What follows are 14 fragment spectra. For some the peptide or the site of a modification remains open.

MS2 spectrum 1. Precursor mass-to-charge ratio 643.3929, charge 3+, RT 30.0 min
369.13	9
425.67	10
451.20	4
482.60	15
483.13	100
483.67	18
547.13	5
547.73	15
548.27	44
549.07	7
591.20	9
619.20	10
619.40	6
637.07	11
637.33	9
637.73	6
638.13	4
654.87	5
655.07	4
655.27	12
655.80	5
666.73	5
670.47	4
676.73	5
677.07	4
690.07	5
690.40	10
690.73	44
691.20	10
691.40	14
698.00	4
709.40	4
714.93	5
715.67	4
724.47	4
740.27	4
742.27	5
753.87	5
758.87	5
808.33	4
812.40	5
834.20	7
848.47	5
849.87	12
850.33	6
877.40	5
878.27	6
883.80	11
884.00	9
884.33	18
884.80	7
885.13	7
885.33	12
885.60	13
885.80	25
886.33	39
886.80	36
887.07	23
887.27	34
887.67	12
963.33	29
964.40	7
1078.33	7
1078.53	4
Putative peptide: [TMTpro]-K[TMTpro]LN[Deamidated]ESQAPK[TMTpro] (almost certain, 99%)
Elemental formula: C67[13C]21H149N15[15N]6O25 | Error: +0.4 ppm
Ion assignments: 451.20 -> y1 | 548.27 -> y2 | 619.20 -> y3 | 834.20 -> y5 | 963.33 -> y6 | 482.60 -> y6^2 | 1078.33 -> y7 | 369.13 -> b1^2 | 850.33 -> b2 | 425.67 -> b2^2 | 483.13 -> b3^2 | 547.73 -> b4^2 | 591.20 -> b5^2 | 655.27 -> b6^2 | 690.73 -> b7^2 | 709.40 -> a1 | 637.33 -> p-18^3 | 549.07 -> y2 13C | 964.40 -> y6 13C

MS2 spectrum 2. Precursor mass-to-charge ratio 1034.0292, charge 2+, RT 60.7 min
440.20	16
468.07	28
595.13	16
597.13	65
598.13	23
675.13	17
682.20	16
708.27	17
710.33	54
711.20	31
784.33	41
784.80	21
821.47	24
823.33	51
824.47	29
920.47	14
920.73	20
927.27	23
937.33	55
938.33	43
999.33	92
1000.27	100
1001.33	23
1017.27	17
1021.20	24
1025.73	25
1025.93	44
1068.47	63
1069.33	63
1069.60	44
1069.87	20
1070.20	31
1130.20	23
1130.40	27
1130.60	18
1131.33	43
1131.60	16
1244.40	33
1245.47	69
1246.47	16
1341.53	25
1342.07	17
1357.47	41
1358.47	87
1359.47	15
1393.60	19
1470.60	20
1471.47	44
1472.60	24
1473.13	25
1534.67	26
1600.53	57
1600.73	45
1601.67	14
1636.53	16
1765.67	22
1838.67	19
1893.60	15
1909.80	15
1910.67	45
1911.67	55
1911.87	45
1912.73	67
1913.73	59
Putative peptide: [TMTpro]-YEILNMPNLNEEQR (almost certain, 99%)
Elemental formula: C83[13C]7H144N22[15N]2O29S | Error: +0.5 ppm
Ion assignments: 675.13 -> y5 | 999.33 -> y8 | 1130.40 -> y9 | 1244.40 -> y10 | 1357.47 -> y11 | 1470.60 -> y12 | 468.07 -> b1 | 597.13 -> b2 | 710.33 -> b3 | 823.33 -> b4 | 937.33 -> b5 | 1068.47 -> b6 | 920.47 -> b5-17 | 440.20 -> a1 | 682.20 -> a3 | 598.13 -> b2 13C | 711.20 -> b3 13C | 824.47 -> b4 13C

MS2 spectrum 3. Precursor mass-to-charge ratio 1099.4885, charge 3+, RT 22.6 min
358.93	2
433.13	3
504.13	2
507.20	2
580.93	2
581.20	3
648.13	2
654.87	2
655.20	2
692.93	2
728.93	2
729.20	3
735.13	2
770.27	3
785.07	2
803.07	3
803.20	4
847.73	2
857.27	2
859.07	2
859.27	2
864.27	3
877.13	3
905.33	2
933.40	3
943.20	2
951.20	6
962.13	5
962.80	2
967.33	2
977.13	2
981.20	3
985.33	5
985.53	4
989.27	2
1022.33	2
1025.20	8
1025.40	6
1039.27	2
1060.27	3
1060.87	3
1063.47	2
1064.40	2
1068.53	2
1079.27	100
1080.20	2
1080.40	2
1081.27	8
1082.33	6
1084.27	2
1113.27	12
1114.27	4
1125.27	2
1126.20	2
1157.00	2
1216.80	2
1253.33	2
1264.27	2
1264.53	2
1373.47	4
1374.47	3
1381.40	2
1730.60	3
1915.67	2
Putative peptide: [TMTpro]-QSSYSQQPYNN[Deamidated]QGQQQNM[Oxidation]ESSGSQGGR (about even, 45%) or [TMTpro]-QSSYSQQPYN[Deamidated]NQGQQQNM[Oxidation]ESSGSQGGR (less likely, 15%) or [TMTpro]-QSSYSQQPYNNQ[Deamidated]GQQQNM[Oxidation]ESSGSQGGR (less likely, 15%) or [TMTpro]-QSSYSQQPYNNQGQ[Deamidated]QQNM[Oxidation]ESSGSQGGR (less likely, 10%)
Ion assignments (first sequence): 504.13 -> y5 | 648.13 -> y7 | 864.27 -> y9 | 1253.33 -> y12 | 1381.40 -> y13 | 847.73 -> y16^2 | 905.33 -> y17^2 | 962.13 -> y18^2 | 433.13 -> b1 | 770.27 -> b4 | 857.27 -> b5 | 985.33 -> b6 | 1113.27 -> b7 | 1373.47 -> b9 | 1730.60 -> b12 | 1915.67 -> b14 | 1114.27 -> b7 13C | 1374.47 -> b9 13C

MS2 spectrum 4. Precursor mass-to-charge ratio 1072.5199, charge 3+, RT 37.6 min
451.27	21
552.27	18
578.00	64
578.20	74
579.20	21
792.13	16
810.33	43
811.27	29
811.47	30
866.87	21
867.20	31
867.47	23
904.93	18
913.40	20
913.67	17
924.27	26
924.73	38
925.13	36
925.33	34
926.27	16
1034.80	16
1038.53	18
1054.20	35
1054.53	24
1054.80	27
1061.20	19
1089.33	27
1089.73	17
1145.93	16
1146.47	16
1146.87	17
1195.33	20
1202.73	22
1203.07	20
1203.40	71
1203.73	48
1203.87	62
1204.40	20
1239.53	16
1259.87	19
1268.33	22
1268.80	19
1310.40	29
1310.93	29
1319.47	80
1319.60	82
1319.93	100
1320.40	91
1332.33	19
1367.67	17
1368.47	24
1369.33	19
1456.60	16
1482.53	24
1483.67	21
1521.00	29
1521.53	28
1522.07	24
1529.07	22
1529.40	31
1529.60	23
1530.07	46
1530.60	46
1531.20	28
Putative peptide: [TMTpro]-ASN[Deamidated]GNARPETVTN[Deamidated]DDEEALDEETK[TMTpro] (about even, 45%) or [TMTpro]-ASN[Deamidated]GN[Deamidated]ARPETVTNDDEEALDEETK[TMTpro] (less likely, 25%) or [TMTpro]-ASN[Deamidated]GNARPETVTNDDEEALDEETK[TMTpro] as its M+1 isotope (less likely, 5%)
Ion assignments (first sequence): 451.27 -> y1 | 552.27 -> y2 | 810.33 -> y4 | 925.33 -> y5 | 1038.53 -> y6 | 1367.67 -> y9 | 1482.53 -> y10 | 1319.93 -> y21^2 | 578.20 -> b3 | 867.20 -> b14^2 | 924.73 -> b15^2 | 1054.20 -> b17^2 | 1089.33 -> b18^2 | 1146.47 -> b19^2 | 1203.40 -> b20^2 | 1332.33 -> b22^2 | 579.20 -> b3 13C | 811.27 -> y4 13C | 926.27 -> y5 13C | 1483.67 -> y10 13C

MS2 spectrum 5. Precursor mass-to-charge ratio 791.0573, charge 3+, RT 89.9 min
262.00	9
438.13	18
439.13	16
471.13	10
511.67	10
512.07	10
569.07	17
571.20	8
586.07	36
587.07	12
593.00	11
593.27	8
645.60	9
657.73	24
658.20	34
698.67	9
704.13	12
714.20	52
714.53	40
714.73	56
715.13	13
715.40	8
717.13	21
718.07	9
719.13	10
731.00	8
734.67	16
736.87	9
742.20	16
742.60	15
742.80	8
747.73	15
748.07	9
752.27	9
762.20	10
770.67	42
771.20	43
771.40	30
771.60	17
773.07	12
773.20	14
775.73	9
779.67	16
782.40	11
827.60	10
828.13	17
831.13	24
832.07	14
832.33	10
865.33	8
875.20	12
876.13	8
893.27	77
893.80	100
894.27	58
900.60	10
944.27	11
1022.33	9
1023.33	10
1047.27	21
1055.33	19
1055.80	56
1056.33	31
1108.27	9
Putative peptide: [TMTpro]-EQQNAFYEILNMPNLNE (highly likely, 90%)
Elemental formula: C98[13C]7H160N24[15N]2O34S | Error: +0.6 ppm
Ion assignments: 262.00 -> y2 | 586.07 -> y5 | 717.13 -> y6 | 831.13 -> y7 | 944.27 -> y8 | 875.20 -> b5 | 1022.33 -> b6 | 658.20 -> b8^2 | 714.73 -> b9^2 | 771.20 -> b10^2 | 893.80 -> b12^2 | 1055.80 -> b15^2 | 569.07 -> y5-17 | 587.07 -> y5 13C | 718.07 -> y6 13C | 832.07 -> y7 13C | 876.13 -> b5 13C

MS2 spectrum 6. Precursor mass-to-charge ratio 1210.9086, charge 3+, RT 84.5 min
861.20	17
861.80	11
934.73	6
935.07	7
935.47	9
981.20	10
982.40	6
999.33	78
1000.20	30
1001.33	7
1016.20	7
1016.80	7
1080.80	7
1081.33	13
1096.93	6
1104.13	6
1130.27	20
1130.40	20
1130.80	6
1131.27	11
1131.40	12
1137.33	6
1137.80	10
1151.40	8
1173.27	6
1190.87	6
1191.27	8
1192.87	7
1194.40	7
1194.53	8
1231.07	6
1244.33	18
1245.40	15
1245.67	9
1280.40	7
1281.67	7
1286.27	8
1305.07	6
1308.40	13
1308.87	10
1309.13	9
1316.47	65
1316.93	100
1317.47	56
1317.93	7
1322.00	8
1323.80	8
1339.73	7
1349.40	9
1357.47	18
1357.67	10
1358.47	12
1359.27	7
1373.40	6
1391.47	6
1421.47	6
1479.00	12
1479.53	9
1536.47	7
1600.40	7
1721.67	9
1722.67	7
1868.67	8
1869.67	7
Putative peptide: [TMTpro]-DNNFNK[Glutaryl]EQQNAFYEILNMPNLNEEQR (highly likely, 90%)
Elemental formula: C150[13C]7H237N41[15N]2O54S | Error: +0.6 ppm
Ion assignments: 999.33 -> y8 | 1130.40 -> y9 | 1244.33 -> y10 | 1357.47 -> y11 | 1151.40 -> b6 | 1280.40 -> b7 | 1536.47 -> b9 | 1721.67 -> b11 | 861.20 -> b11^2 | 1868.67 -> b12 | 1081.33 -> b14^2 | 1137.80 -> b15^2 | 1316.93 -> b18^2 | 1479.00 -> b21^2 | 1600.40 -> b23^2 | 1391.47 -> b8-17 | 1000.20 -> y8 13C | 1245.40 -> y10 13C | 1722.67 -> b11 13C | 1869.67 -> b12 13C

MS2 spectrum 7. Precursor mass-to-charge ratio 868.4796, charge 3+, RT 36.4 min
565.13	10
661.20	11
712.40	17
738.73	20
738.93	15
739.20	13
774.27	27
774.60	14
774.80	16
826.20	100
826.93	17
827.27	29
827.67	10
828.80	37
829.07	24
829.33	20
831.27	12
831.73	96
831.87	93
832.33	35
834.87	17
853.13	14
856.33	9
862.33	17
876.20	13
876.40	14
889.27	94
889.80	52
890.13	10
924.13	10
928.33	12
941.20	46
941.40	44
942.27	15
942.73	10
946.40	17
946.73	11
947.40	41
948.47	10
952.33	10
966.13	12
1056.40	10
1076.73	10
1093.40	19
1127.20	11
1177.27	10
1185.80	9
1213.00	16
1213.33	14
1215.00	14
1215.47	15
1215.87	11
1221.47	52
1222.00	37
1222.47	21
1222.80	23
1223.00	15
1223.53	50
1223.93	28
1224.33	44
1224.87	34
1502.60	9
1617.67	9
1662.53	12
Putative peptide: [TMTpro]-LNESQAPK[TMTpro]ADN[Deamidated]NFNK[TMTpro] (about even, 60%) or [TMTpro]-LNESQAPK[TMTpro]ADNN[Deamidated]FNK[TMTpro] (less likely, 35%)
Ion assignments (first sequence): 565.13 -> y2 | 712.40 -> y3 | 826.20 -> y4 | 941.20 -> y5 | 1056.40 -> y6 | 828.80 -> y9^2 | 928.33 -> y11^2 | 1093.40 -> y14^2 | 661.20 -> b3 | 876.40 -> b5 | 947.40 -> b6 | 738.73 -> b8^2 | 774.27 -> b9^2 | 831.73 -> b10^2 | 889.27 -> b11^2 | 946.40 -> b12^2 | 948.47 -> b6 13C

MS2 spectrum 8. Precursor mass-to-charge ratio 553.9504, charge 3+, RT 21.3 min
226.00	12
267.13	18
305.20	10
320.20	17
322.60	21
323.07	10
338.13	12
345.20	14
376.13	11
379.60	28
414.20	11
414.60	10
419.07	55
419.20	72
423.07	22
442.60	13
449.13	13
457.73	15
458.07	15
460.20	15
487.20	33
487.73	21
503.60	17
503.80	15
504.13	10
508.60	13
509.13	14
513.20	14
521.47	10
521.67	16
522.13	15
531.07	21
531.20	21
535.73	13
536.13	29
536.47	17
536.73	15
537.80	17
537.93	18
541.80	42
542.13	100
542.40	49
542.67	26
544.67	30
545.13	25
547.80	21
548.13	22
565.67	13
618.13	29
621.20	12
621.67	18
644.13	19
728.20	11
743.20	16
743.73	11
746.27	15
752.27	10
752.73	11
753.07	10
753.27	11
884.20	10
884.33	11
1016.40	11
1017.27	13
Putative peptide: no confident match

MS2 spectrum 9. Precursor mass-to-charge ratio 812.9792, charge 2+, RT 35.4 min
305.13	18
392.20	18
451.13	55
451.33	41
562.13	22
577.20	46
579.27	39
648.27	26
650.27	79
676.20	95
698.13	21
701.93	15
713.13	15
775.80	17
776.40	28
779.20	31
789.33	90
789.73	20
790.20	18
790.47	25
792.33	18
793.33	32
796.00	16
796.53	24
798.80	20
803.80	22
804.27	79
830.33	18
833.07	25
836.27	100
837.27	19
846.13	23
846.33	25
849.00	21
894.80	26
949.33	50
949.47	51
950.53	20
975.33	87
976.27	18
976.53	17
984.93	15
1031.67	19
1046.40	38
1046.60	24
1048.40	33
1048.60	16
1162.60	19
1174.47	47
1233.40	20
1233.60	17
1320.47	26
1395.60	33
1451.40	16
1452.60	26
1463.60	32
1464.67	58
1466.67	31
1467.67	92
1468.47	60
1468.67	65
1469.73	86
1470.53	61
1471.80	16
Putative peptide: [TMTpro]-SANVLGEAQK[TMTpro] (almost certain, 99%)
Elemental formula: C58[13C]14H123N15[15N]4O22 | Error: -0.2 ppm
Ion assignments: 451.13 -> y1 | 579.27 -> y2 | 650.27 -> y3 | 779.20 -> y4 | 836.27 -> y5 | 949.47 -> y6 | 1048.40 -> y7 | 1162.60 -> y8 | 1233.40 -> y9 | 392.20 -> b1 | 577.20 -> b3 | 676.20 -> b4 | 789.33 -> b5 | 846.33 -> b6 | 975.33 -> b7 | 1046.40 -> b8 | 1174.47 -> b9 | 562.13 -> y2-17 | 648.27 -> a4 | 804.27 -> p-18^2 | 837.27 -> y5 13C | 950.53 -> y6 13C | 976.27 -> b7 13C

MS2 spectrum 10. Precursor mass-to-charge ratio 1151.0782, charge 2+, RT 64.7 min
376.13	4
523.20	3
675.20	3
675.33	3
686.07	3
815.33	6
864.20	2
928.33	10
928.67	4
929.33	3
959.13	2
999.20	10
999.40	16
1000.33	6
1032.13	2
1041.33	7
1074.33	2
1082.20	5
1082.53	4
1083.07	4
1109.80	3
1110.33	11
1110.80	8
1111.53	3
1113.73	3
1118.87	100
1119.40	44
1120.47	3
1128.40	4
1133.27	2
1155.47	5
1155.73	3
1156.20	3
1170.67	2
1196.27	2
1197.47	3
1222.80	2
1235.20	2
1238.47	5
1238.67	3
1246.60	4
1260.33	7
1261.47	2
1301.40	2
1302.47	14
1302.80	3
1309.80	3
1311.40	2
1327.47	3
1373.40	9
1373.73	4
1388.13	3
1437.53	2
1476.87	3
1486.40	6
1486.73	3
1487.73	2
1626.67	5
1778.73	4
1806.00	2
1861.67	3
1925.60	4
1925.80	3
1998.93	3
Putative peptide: [TMTpro]-AFYEILNM[Oxidation]PNLNEEQR (almost certain, 99%)
Elemental formula: C95[13C]7H158N24[15N]2O32S | Error: -0.6 ppm
Ion assignments: 675.20 -> y5 | 999.40 -> y8 | 1260.33 -> y10 | 1373.40 -> y11 | 1486.73 -> y12 | 1778.73 -> y14 | 1925.60 -> y15 | 376.13 -> b1 | 523.20 -> b2 | 686.07 -> b3 | 815.33 -> b4 | 928.33 -> b5 | 1041.33 -> b6 | 1155.47 -> b7 | 1302.47 -> b8 | 1626.67 -> b11 | 1998.93 -> b14 | 1128.40 -> y9-18 | 1000.33 -> y8 13C | 1261.47 -> y10 13C | 1487.73 -> y12 13C

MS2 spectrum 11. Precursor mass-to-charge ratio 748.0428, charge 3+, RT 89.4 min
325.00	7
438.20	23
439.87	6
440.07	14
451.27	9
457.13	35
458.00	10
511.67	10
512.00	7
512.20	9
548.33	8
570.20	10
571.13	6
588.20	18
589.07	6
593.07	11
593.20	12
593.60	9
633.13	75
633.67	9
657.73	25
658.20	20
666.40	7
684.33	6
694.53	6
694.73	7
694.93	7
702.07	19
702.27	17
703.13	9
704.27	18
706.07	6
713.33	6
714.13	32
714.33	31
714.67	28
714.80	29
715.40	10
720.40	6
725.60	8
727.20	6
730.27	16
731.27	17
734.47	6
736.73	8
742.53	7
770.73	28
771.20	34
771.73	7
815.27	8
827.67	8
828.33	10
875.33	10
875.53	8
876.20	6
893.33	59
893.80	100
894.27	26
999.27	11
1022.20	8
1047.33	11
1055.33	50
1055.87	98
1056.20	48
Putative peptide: [TMTpro]-EQQNAFYEILNMPNLN (highly likely, 90%)
Elemental formula: C93[13C]7H153N23[15N]2O31S | Error: +0.2 ppm
Ion assignments: 457.13 -> y4 | 588.20 -> y5 | 702.07 -> y6 | 815.27 -> y7 | 875.33 -> b5 | 657.73 -> b8^2 | 714.13 -> b9^2 | 771.20 -> b10^2 | 828.33 -> b11^2 | 893.80 -> b12^2 | 999.27 -> b14^2 | 1055.87 -> b15^2 | 440.07 -> y4-17 | 570.20 -> y5-18 | 458.00 -> y4 13C | 589.07 -> y5 13C

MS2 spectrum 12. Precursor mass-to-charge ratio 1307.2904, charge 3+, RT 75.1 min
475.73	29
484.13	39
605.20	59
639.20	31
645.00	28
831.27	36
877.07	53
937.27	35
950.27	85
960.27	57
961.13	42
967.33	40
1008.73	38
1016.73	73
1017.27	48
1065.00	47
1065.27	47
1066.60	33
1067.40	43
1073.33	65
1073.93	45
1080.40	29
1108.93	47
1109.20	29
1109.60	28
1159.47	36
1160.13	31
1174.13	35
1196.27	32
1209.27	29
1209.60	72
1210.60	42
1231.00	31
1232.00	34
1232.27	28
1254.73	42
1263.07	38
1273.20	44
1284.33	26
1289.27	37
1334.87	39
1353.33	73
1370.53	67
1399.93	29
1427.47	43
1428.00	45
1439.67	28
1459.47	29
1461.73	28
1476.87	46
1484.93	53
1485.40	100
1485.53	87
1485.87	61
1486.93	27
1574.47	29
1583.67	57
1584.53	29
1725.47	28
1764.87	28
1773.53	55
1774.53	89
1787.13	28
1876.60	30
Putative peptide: [TMTpro]-GILK[Glutaryl]HLEPEPEEEIIAEDYDDDPVDYEATR as its M+1 isotope (highly likely, 90%)
Elemental formula: C166[13C]7H261N37[15N]2O64
Ion assignments: 639.20 -> y5 | 950.27 -> y8 | 475.73 -> y8^2 | 1773.53 -> y15 | 1065.00 -> y18^2 | 1476.87 -> y25^2 | 967.33 -> b5 | 484.13 -> b5^2 | 1080.40 -> b6 | 1209.60 -> b7 | 605.20 -> b7^2 | 831.27 -> b11^2 | 960.27 -> b13^2 | 1073.33 -> b15^2 | 1108.93 -> b16^2 | 1231.00 -> b18^2 | 1370.53 -> b20^2 | 1428.00 -> b21^2 | 1485.40 -> b22^2 | 1583.67 -> b24^2 | 1787.13 -> b27^2 | 1574.47 -> b24-18^2 or b24-17^2 | 1210.60 -> b7 13C

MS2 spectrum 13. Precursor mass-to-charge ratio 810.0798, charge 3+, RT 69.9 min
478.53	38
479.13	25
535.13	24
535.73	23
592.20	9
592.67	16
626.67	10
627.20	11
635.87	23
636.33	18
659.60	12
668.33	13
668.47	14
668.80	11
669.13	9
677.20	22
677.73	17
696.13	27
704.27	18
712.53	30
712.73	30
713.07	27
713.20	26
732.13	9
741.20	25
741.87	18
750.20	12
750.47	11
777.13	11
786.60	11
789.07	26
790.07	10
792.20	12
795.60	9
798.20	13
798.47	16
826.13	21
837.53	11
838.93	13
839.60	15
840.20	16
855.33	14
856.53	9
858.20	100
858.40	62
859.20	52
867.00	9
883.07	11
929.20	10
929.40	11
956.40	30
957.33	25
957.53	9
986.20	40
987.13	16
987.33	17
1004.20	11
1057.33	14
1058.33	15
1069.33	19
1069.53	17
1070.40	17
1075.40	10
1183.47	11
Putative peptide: unidentified

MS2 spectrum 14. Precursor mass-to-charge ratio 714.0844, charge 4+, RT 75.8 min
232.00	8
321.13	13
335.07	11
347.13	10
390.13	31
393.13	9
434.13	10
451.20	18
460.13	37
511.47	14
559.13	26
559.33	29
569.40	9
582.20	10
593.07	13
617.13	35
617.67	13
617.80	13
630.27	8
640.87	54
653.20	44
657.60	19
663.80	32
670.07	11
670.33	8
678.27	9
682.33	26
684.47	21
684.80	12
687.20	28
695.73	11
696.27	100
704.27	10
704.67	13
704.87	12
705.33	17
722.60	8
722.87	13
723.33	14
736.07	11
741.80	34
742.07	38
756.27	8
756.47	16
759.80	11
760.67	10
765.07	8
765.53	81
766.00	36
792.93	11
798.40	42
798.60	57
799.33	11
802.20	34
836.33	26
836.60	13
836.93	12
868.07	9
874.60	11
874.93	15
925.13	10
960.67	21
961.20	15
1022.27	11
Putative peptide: [TMTpro]-FHDK[Glutaryl]RDAEDAMDAMDGAVLDGR (about even, 50%)
Ion assignments: 232.00 -> y2 | 347.13 -> y3 | 460.13 -> y4 | 559.13 -> y5 | 630.27 -> y6 | 687.20 -> y7 | 802.20 -> y8 | 704.27 -> b3 | 640.87 -> b13^3 | 742.07 -> b16^3 | 765.53 -> b17^3 | 798.60 -> b18^3

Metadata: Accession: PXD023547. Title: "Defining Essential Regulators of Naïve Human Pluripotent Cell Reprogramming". Biological source: Homo sapiens. Sample conditions: material: pluripotent stem cell chromatin; extract: anti-PCGF3+5 chromatin immunoprecipitation (RIME). The peptides result from digestion with trypsin. The mass spectrometer used was Orbitrap Fusion Lumos, with CID as the fragmentation method. Expect fragment mass errors of up to 0.5 m/z.